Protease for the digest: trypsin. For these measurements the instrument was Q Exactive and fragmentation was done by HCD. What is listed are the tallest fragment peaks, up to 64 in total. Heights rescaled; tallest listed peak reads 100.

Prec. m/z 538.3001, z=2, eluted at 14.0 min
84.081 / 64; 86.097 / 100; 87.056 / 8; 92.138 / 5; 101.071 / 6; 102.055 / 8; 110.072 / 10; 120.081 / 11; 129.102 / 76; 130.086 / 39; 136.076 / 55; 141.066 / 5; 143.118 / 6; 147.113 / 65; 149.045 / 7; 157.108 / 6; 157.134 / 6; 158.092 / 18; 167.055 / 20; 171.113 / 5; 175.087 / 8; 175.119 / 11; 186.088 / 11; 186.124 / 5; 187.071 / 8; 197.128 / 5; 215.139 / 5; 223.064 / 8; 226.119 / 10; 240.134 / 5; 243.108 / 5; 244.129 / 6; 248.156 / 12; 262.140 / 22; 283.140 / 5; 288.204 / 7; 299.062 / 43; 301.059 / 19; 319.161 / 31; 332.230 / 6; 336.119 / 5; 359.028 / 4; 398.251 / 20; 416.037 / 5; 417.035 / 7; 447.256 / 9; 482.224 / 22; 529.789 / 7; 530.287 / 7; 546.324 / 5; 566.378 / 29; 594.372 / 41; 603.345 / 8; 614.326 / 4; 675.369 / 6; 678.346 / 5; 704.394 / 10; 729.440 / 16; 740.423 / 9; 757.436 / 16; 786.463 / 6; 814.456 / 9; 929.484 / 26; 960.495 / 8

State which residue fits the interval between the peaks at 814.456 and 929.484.
Spacing 115.028 -> aspartate (D), residue mass 115.027.

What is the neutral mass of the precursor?
Neutral mass = 2 × (m/z − 1.00728) = 1074.586 Da.

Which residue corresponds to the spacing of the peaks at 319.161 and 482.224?
Taking the difference yields 163.063, in agreement with tyrosine (Y), residue mass 163.063.

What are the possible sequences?
RGIAPVYGDK
Reliability: almost certain, 99%

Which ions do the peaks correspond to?
ion	m/z
immonium K-NH3	84.081
immonium L/I	86.097
y1-H2O	129.102
y1-NH3	130.086
immonium Y	136.076
internal GI-CO	143.118
y1	147.113
internal GI	171.113
internal PV	197.128
y2-H2O	244.129
b5 2+	248.156
y2	262.140
y3	319.161
internal YGD	336.119
b4	398.251
y4	482.224
p-NH3 2+	529.789
p-NH3 2+ isotope	530.287
a6	566.378
b6	594.372
y6	678.346
a7	729.440
b7	757.436
a8	786.463
b8	814.456
b9	929.484